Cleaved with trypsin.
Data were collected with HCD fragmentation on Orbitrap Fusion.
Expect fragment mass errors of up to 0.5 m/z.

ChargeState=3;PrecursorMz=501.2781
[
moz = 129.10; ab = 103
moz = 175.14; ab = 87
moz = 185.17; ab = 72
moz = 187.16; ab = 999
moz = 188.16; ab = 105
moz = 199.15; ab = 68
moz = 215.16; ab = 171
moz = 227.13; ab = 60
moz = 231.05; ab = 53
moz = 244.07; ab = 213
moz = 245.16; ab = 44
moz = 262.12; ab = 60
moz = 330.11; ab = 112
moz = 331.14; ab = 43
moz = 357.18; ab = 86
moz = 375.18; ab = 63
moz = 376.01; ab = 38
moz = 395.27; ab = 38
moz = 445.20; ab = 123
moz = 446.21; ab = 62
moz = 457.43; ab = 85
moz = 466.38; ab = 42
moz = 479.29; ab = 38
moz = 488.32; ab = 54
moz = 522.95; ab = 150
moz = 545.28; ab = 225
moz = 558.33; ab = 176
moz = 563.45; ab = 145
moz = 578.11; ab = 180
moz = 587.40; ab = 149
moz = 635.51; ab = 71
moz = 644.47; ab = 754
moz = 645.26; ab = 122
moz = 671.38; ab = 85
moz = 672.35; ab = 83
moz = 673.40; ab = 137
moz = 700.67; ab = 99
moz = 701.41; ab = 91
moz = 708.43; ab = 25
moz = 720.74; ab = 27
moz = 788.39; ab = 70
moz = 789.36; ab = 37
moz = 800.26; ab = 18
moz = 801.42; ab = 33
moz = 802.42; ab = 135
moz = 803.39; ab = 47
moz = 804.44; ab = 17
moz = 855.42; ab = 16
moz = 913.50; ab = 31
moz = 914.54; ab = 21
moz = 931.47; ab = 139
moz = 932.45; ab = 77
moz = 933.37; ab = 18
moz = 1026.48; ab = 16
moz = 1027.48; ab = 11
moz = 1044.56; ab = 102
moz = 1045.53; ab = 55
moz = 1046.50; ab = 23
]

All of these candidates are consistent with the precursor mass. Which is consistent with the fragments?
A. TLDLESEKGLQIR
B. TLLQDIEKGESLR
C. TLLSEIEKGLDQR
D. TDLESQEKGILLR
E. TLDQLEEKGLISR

TLDQLEEKGLISR, listed as E.

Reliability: 99%
Identified fragments: y1 = 175.14, y2 = 262.12, y3 = 375.18, y4 = 488.32, y5 = 545.28, y6 = 673.40, y7 = 802.42, y8 = 931.47, y8^2 = 466.38, y9 = 1044.56, y9^2 = 522.95, y11^2 = 644.47, y12^2 = 700.67, b2 = 215.16, b3 = 330.11, b8^2 = 479.29, y2-18 = 244.07, y3-18 = 357.18, y8-18 = 913.50, y8-18^2 = 457.43, a2 = 187.16, y7 isotope = 803.39, y8-18 isotope = 914.54, y8 isotope = 932.45, y9 isotope = 1045.53